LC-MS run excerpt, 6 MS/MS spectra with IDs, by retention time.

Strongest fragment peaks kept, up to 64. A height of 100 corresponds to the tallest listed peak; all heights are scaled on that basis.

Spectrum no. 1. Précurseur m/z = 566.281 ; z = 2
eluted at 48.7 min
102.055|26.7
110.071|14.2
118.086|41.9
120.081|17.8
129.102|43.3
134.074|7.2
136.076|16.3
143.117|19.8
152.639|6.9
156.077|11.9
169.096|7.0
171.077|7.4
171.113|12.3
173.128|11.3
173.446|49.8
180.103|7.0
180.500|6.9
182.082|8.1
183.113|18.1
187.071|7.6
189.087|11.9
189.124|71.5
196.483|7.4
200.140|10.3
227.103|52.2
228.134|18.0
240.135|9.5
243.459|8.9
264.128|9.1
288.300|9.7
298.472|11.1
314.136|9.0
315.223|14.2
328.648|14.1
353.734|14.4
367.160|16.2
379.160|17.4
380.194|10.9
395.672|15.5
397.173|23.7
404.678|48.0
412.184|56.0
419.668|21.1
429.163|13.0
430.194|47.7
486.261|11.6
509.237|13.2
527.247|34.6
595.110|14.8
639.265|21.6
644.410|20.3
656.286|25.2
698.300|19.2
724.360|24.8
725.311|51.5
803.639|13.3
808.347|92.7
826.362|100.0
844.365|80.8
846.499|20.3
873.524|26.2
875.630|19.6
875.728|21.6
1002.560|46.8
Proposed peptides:
1. QVSDPESTVAV	confident, 99%
Explained intensity: 41%; From protein: Cytosolic iron-sulfur assembly component 2B (CIAO2B, Q9Y3D0); Observed mass: 1130.547 Da
Explained peaks: 102.055 = immonium E | 118.086 = y1 | 171.113 = y2-18 | 189.124 = y2 | 200.140 = a2 | 228.134 = b2 | 314.136 = PES internal | 412.184 = b4-18 | 429.163 = SDPE internal | 430.194 = b4 | 509.237 = b5-18 | 527.247 = b5 | 639.265 = b6-17 | 656.286 = b6 | 725.311 = b7-18 | 826.362 = b8-18 | 844.365 = b8

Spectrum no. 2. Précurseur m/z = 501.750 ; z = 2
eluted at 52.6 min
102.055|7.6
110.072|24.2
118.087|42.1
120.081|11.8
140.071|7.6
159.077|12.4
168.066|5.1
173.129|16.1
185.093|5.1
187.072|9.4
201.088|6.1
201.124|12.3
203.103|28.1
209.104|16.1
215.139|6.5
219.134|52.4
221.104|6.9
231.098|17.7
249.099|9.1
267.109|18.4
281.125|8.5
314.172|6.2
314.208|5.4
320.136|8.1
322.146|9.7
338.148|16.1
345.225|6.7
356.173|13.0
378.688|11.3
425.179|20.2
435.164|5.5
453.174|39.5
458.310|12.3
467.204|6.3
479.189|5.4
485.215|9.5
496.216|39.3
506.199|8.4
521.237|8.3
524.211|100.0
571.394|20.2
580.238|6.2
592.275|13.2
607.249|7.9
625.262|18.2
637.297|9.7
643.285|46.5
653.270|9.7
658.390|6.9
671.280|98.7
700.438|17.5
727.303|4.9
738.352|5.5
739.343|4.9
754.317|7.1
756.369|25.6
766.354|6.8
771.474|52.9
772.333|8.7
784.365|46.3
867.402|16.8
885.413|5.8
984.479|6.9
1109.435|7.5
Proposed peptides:
1. GEEHAFLTV	confident, 99%
Explained intensity: 67%; From protein: RNA-binding protein 12 (RBM12, Q9NTZ6); Observed mass: 1001.485 Da
Explained peaks: 102.055 = immonium E | 110.072 = immonium H | 118.087 = y1 | 120.081 = immonium F | 159.077 = a2 | 187.072 = b2 | 201.124 = y2-18 | 209.104 = HA internal | 215.139 = LT internal | 219.134 = y2 | 249.099 = EH-18 internal | 267.109 = EH internal | 314.208 = y3-18 | 320.136 = EHA-18 internal | 338.148 = EHA internal | 356.173 = HAF internal | 425.179 = a4 | 435.164 = b4-18 | 453.174 = b4 | 485.215 = EHAF internal | 496.216 = a5 | 506.199 = b5-18 | 524.211 = b5 | 643.285 = a6 | 653.270 = b6-18 | 671.280 = b6 | 756.369 = a7 | 766.354 = b7-18 | 784.365 = b7 | 867.402 = b8-18 | 885.413 = b8
Likely interfering peptide: TEAELIRGI, 2+, precursor 501.29. Ions: 231.098 = b2 | 345.225 = y3 | 458.310 = y4 | 571.394 = y5 | 700.438 = y6 | 771.474 = y7

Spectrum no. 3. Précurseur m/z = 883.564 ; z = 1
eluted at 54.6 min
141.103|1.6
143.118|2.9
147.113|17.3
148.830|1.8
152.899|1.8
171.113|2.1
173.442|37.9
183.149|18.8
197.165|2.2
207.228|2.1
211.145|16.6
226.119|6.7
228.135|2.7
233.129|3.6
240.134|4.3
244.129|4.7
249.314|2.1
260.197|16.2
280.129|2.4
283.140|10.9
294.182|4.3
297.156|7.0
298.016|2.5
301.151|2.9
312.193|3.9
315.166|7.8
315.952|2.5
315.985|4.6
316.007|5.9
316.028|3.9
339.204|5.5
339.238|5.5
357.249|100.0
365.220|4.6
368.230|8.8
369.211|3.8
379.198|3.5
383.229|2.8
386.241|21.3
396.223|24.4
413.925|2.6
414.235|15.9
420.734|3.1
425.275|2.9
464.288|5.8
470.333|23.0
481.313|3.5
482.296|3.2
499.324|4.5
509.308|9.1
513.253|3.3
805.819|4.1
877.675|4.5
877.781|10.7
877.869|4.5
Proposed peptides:
1. GIGSVLPLK	confident, 99%
Explained intensity: 62%; From protein: Ribonucleoprotein PTB-binding 2 (RAVER2, Q9HCJ3); Observed mass: 882.557 Da
Explained peaks: 143.118 = a2 | 147.113 = y1 | 171.113 = b2 | 183.149 = LP-28 internal | 211.145 = LP internal | 226.119 = GSV-18 internal | 228.135 = b3 | 244.129 = GSV internal | 260.197 = y2 | 297.156 = b4-18 | 315.166 = b4 | 339.238 = y3-18 | 357.249 = y3 | 386.241 = a5 | 396.223 = b5-18 | 414.235 = b5 | 470.333 = y4 | 509.308 = b6-18

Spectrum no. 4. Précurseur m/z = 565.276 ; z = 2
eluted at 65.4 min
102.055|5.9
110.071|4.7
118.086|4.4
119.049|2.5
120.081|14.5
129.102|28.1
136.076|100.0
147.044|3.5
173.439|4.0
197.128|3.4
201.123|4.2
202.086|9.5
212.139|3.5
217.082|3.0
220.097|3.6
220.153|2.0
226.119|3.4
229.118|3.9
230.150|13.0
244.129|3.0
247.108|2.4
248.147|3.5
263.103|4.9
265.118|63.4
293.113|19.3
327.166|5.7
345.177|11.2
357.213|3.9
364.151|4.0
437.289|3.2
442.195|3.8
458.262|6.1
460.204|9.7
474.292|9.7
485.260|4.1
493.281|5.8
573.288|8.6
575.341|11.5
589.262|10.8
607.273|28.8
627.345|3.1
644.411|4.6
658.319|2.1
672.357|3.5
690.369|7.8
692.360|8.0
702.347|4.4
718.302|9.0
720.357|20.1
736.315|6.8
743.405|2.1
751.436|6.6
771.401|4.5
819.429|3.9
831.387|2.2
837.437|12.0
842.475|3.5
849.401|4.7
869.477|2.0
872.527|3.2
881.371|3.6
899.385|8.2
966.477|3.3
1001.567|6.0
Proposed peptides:
1. YEFDTKDLV	confident, 99%
Explained intensity: 60%; From protein: Signal peptide peptidase (HM13, Q8TCT9); Observed mass: 1128.537 Da
Explained peaks: 102.055 = immonium E | 118.086 = y1 | 120.081 = immonium F | 136.076 = immonium Y | 201.123 = DL-28 internal | 212.139 = TK-18 internal | 217.082 = DT internal | 229.118 = DL internal | 230.150 = TK internal | 244.129 = KD internal | 263.103 = FD internal | 265.118 = a2 | 293.113 = b2 | 327.166 = DTK-18 internal | 345.177 = DTK internal | 357.213 = KDL internal | 364.151 = FDT internal | 458.262 = TKDL internal | 460.204 = DTKD internal | 474.292 = y4 | 575.341 = y5 | 672.357 = y6-18 | 690.369 = y6 | 819.429 = y7-18 | 837.437 = y7 | 881.371 = b7-18 | 899.385 = b7 | 966.477 = y8

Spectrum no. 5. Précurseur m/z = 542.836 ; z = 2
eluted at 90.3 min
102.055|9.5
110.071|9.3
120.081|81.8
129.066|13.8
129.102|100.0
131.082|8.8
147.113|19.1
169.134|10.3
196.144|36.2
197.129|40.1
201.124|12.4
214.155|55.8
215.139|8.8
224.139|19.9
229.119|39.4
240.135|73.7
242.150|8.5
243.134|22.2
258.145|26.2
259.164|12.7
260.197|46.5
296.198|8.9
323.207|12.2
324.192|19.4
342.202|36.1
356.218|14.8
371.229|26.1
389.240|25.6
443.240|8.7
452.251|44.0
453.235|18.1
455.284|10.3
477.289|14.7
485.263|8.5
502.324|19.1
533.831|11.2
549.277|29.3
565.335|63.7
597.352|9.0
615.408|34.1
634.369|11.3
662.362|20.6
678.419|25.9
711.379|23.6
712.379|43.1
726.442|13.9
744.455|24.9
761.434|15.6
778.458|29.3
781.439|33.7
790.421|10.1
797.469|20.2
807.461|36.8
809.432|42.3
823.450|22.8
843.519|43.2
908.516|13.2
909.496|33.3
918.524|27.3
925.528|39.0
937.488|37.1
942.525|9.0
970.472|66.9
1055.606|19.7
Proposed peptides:
1. QIVELIEKI	confident, 99%
Explained intensity: 37%; From protein: Kinesin-like protein KIF11 (KIF11, P52732); Observed mass: 1083.657 Da
Explained peaks: 102.055 = immonium E | 214.155 = a2 | 224.139 = b2-18 | 242.150 = b2 | 260.197 = y2 | 323.207 = b3-18 | 324.192 = b3-17 | 342.202 = IVE internal | 356.218 = ELI internal | 371.229 = y3-18 | 389.240 = y3 | 452.251 = b4-18 | 453.235 = b4-17 | 455.284 = IVEL internal | 477.289 = b8^2+ | 485.263 = ELIE internal | 502.324 = y4 | 533.831 = p-18^2+ | 565.335 = b5-18 | 615.408 = y5 | 678.419 = b6-18 | 726.442 = y6-18 | 744.455 = y6 | 807.461 = b7-18 | 843.519 = y7

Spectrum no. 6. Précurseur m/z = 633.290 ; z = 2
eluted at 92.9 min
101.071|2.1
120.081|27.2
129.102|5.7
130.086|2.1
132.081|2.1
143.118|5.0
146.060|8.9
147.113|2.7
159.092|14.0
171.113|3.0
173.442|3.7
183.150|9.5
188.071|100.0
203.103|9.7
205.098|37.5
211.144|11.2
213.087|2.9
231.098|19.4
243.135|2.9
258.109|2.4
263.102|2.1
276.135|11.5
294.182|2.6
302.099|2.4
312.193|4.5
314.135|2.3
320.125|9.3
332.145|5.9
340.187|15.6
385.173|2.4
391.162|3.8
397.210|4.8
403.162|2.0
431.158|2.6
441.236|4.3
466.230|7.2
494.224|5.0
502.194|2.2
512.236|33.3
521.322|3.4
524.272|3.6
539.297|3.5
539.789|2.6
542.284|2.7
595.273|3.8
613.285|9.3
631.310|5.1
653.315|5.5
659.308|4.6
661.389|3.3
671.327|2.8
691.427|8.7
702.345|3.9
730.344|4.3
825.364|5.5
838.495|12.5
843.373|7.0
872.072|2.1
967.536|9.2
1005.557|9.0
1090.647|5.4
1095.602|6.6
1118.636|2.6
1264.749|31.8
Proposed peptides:
1. TETPLEGDFAW	confident, 99%
Explained intensity: 44%; From protein: Cyclin-dependent kinase inhibitor 1 (CDKN1A, P38936); Observed mass: 1264.565 Da
Explained peaks: 120.081 = immonium F | 159.092 = immonium W | 203.103 = a2 | 205.098 = y1 | 213.087 = b2-18 | 231.098 = b2 | 276.135 = y2 | 294.182 = TPL-18 internal | 302.099 = EGD internal | 312.193 = TPL internal | 314.135 = b3-18 | 320.125 = GDF internal | 332.145 = b3 | 340.187 = PLE internal | 391.162 = GDFA internal | 397.210 = PLEG internal | 441.236 = ETPL internal | 512.236 = PLEGD internal | 524.272 = b5-18 | 542.284 = b5 | 653.315 = b6-18 | 659.308 = PLEGDF internal | 671.327 = b6 | 825.364 = b8-18 | 843.373 = b8

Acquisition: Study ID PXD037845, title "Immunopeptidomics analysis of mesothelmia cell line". organism=Homo sapiens. Cryomilled cells lysed in IGEPAL buffer; HLA-I complexes captured with W6/32 antibody, eluted with 10% acetic acid, RP-HPLC fractionated into 48 fractions concatenated to 10; nanoLC C18 Orbitrap Fusion DDA, HCD, no enzyme. Digestion protocol: none (no protease). Run on Orbitrap Fusion.